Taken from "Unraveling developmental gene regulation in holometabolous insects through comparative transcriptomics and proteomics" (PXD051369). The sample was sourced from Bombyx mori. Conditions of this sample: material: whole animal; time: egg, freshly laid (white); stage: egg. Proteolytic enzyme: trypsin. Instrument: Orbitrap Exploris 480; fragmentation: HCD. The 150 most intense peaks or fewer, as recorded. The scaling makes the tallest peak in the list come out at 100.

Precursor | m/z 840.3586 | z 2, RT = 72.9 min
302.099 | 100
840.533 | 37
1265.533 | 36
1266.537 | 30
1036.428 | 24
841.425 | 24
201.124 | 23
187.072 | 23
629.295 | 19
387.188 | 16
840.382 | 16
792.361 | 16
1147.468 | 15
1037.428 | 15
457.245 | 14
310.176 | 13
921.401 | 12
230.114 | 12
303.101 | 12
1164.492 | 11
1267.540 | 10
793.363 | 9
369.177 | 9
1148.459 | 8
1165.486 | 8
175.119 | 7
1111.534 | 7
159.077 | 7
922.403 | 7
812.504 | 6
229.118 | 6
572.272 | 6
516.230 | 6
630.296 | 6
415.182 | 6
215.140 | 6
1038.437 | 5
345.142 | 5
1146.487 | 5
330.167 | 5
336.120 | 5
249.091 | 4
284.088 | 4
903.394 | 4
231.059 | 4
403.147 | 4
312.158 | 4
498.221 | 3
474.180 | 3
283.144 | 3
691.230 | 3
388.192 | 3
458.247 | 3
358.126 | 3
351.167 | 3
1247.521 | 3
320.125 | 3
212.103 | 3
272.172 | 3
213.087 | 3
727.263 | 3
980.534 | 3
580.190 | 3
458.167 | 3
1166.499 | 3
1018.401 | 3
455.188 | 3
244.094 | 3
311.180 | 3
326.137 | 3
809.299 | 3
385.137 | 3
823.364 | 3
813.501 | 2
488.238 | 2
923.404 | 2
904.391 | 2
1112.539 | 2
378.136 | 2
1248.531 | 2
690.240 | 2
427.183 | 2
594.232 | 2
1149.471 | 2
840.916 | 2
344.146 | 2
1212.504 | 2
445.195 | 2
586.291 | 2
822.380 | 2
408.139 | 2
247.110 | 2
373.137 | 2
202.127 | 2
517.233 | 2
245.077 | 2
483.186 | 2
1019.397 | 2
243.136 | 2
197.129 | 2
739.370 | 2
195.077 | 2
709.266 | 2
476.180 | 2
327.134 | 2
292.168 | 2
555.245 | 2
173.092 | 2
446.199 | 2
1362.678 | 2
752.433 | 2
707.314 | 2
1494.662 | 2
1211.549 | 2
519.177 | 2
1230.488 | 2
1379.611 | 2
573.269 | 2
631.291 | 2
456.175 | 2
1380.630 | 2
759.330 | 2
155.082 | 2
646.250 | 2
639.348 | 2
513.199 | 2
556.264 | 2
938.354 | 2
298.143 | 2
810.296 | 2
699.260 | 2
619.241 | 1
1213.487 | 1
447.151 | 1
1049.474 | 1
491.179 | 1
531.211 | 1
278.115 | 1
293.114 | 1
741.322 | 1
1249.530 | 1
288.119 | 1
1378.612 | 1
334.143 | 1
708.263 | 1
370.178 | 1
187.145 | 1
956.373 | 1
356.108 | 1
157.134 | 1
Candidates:
* ADDITQDEYGDFYK	99%
Mods: none
Precursor error: +1.7 ppm
Share of listed intensity explained: 68%
Bonds covered: 11 of 13
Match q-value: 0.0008
Assignments: a2 at 159.077 | b2 at 187.072 | int. IT-CO at 187.145 | int. IT-H2O at 197.129 | int. DI-CO at 201.124 | int. DI-CO isotope at 202.127 | int. TQ-H2O at 212.103 | int. IT at 215.140 | int. DI at 229.118 | int. TQ at 230.114 | int. DD at 231.059 | int. QD at 244.094 | int. DE at 245.077 | b3-H2O at 284.088 | y2-H2O at 292.168 | int. EY at 293.114 | b3 at 302.099 | b3 isotope at 303.101 | y2 at 310.176 | y2 isotope at 311.180 | int. DIT-H2O at 312.158 | int. GDF at 320.125 | int. DIT at 330.167 | int. YGD at 336.120 | int. DDI at 344.146 | int. TQD at 345.142 | int. QDE at 373.137 | a4 at 387.188 | a4 isotope at 388.192 | int. DEY at 408.139 | b4 at 415.182 | int. DDIT at 445.195 | y3 at 457.245 | y3 isotope at 458.247 | int. TQDE at 474.180 | int. YGDF at 483.186 | a5 at 488.238 | b5-H2O at 498.221 | b5 at 516.230 | b5 isotope at 517.233 | y4-NH3 at 555.245 | y4 at 572.272 | y5 at 629.295 | y5 isotope at 630.296 | y6 at 792.361 | y6 isotope at 793.363 | y7-H2O at 903.394 | y7-H2O isotope at 904.391 | y7 at 921.401 | y7 isotope at 922.403 | y7 2nd isotope at 923.404 | y8 at 1036.428 | y8 isotope at 1037.428 | y8 2nd isotope at 1038.437 | y9-NH3 at 1147.468 | y9 at 1164.492 | y9 isotope at 1165.486 | y9 2nd isotope at 1166.499 | y10-H2O at 1247.521 | y10-H2O isotope at 1248.531 | y10-H2O 2nd isotope at 1249.530 | y10 at 1265.533 | y10 isotope at 1266.537 | y10 2nd isotope at 1267.540 | y11 at 1378.612 | y11 isotope at 1379.611